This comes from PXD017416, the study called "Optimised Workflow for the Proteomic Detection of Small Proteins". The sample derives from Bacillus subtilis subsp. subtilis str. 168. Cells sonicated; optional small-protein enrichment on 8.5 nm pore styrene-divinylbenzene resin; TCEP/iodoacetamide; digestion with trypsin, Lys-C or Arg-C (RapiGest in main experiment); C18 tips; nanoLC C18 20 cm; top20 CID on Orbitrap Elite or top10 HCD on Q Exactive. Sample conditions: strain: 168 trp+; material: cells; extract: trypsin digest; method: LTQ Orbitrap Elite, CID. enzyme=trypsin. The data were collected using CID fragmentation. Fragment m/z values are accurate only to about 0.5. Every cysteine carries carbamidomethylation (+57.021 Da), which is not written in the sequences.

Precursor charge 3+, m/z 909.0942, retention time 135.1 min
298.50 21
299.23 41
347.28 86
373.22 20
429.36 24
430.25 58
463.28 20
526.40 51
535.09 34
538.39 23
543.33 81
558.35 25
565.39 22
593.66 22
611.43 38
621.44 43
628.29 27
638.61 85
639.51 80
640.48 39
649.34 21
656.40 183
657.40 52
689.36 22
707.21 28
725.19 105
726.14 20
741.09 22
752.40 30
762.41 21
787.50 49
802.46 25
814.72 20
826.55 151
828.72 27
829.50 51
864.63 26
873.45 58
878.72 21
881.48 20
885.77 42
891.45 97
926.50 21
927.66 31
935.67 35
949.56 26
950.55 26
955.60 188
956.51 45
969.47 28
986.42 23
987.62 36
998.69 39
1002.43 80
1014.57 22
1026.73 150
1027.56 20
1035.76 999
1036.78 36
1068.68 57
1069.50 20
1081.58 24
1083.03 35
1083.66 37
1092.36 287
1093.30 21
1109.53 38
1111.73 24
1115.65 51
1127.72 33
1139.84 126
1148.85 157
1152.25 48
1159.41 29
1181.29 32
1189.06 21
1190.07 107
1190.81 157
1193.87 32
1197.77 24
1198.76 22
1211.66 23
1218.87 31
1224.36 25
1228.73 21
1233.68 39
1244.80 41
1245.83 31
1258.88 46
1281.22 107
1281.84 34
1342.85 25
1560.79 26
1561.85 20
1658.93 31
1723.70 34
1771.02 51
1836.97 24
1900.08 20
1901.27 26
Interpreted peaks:
y3 +SIK: 347.28
y5 +FA: 565.39
y7 +TC: 826.55
y8 +E: 955.60
y9 +I: 1068.68
y10 +E: 1197.77
y18(2+): 1035.76
y19(2+) +L: 1092.36
y20(2+) +I: 1148.85
b4: 430.25
b5 +I: 543.33
b6 +L: 656.40
b10: 1127.72
b11 +T: 1228.73
b15(2+): 829.50
b16 +I: 1771.02
b21(2+): 1190.07
b22(2+) +S: 1233.68
y18-18(2+): 1026.73
y20-18(2+): 1139.84
b3-18: 299.23
b10-18: 1109.53
b11-17: 1211.66
b23-18(2+): 1281.22
b6 13C: 657.40
y8 13C: 956.51
y9 13C: 1069.50
y10 13C: 1198.76
Best hit: NDSIILPCDVTNDAEIETCFASIK
Confidence: 0.99
Modifications: only the fixed ones; Chemical formula: C115H185N29O43S2; Precursor error: -0.5 ppm; Matched intensity: 56%; Bonds covered: 12 of 23; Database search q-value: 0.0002; Organism: Bacillus subtilis